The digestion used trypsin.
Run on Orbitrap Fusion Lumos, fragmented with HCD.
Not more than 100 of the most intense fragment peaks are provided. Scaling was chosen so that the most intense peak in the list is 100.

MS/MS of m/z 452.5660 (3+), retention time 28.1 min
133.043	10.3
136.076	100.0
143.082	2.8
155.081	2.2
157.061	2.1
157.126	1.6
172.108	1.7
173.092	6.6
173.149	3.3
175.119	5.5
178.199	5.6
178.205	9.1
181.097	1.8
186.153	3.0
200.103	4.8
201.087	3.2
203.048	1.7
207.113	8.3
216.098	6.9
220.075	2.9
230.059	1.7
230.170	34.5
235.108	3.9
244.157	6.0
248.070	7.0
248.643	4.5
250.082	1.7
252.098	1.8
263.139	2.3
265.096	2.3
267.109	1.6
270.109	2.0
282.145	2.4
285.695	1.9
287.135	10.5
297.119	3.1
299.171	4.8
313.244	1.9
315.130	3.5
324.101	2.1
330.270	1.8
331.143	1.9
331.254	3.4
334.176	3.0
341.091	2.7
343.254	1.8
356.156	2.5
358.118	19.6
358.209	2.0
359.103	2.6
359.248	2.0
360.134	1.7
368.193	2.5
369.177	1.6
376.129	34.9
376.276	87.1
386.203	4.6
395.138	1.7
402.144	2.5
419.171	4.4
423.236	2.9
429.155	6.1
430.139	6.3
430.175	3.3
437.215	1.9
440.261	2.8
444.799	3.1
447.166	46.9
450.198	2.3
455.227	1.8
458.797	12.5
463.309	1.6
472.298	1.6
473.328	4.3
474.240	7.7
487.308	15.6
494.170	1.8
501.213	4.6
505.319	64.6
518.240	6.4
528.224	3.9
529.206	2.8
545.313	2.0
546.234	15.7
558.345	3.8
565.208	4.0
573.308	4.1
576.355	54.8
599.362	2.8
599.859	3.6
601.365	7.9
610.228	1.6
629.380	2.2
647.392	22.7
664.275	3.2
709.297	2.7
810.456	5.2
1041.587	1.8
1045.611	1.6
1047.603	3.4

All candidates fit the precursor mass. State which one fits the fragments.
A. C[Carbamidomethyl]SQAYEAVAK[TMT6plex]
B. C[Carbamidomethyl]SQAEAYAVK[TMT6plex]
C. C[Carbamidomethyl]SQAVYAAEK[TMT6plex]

C[Carbamidomethyl]SQAVYAAEK[TMT6plex], listed as C.

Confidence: 99%
Interpreted peaks:
  376.28 y1+
  505.32 y2+
  576.36 y3+
  647.39 y4+
  810.46 y5+
  248.07 b2+
  376.13 b3+
  447.17 b4+
  546.23 b5+
  709.30 b6+
  359.25 y1-NH3+
  487.31 y2-H2O+
  244.16 y2-H2O++
  558.35 y3-H2O+
  629.38 y4-H2O+
  230.06 b2-H2O+
  358.12 b3-H2O+
  359.10 b3-NH3+
  429.16 b4-H2O+
  430.14 b4-NH3+
  528.22 b5-H2O+
  529.21 b5-NH3+
  133.04 a1+
  220.08 a2+
  419.17 a4+
  518.24 a5+
  143.08 internal-AA
  172.11 internal-QA-CO
  173.09 internal-AE-CO
  200.10 internal-QA
  201.09 internal-AE
  207.11 internal-YA-CO
  216.10 internal-SQ
  235.11 internal-YA
  263.14 internal-VY
  287.14 internal-SQA
  299.17 internal-QAV
  334.18 internal-AVY
  386.20 internal-SQAV
  136.08 immonium Y
  230.17 tag ion